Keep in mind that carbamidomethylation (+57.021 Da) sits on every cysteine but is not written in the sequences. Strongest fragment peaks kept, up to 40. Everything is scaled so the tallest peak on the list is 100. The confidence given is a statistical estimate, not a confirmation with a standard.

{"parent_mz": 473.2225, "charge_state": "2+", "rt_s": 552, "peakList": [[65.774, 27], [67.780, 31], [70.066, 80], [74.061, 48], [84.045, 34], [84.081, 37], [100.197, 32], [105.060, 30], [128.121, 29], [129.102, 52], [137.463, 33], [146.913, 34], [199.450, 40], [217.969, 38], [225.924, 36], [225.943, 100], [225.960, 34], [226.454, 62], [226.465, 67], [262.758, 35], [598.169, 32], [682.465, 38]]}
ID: KGHMCNAK (confidence 60%); else something else (confidence 40%)
Precursor neutral mass: 944.430 Da
Marked peaks: 84.081 = Imm-K-NH3, 129.102 = y1-H2O

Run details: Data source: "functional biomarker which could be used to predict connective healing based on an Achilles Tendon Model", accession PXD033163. The sample analysed here came from Homo sapiens. Tendon biopsies from patients with acute Achilles tendon rupture taken during surgical repair were profiled by label-free proteomics to find proteins prognostic of good versus poor 1-year patient-reported and functional outcome. The candidate eEF2 was then studied by gene silencing in fibroblasts. Proteins were proteolysed with trypsin. Precursor fragmentation: HCD.